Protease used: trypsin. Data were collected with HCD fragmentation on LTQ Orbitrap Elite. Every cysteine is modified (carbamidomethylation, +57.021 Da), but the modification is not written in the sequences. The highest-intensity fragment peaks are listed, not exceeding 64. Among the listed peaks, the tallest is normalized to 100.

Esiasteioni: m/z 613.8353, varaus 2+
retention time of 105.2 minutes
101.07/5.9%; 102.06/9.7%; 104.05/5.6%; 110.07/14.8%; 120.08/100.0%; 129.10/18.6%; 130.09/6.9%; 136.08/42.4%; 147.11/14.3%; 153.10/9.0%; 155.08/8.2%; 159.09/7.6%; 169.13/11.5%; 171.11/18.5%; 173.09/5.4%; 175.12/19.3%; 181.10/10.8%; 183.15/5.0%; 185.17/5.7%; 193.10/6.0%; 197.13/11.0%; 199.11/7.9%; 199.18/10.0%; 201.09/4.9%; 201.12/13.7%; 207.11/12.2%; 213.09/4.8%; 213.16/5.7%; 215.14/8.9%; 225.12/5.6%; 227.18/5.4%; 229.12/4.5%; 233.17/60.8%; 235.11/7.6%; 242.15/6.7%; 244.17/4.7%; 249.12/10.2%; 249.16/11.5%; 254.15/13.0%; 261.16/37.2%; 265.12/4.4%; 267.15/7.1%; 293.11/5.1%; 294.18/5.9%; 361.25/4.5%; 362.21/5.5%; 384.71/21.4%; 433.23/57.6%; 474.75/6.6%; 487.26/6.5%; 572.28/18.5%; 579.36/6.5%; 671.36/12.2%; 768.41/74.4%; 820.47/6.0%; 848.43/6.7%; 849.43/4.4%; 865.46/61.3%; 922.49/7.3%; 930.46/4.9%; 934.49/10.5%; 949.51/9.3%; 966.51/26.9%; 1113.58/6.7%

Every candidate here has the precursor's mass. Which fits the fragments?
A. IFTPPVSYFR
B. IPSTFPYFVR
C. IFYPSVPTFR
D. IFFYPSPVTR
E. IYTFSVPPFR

Best fit: A
Matched b and y ion counts: 11 for A, 2 for B, 4 for C, 4 for D and 2 for E.

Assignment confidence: secure
Annotation: immonium F (120.08), immonium Y (136.08), internal-PV-CO (169.13), internal-TP-CO (171.11), y1+ (175.12), internal-TP-H2O (181.10), internal-PV (197.13), internal-TP (199.11), a2+ (233.17), internal-FT (249.12), b2+ (261.16), internal-PPV (294.18), b3+ (362.21), y6++ (384.71), y7++ (433.23), y8-H2O++ (474.75), y4+ (572.28), y5+ (671.36), y6+ (768.41), y7-NH3+ (848.43), y7+ (865.46), y8+ (966.51), y9+ (1113.58)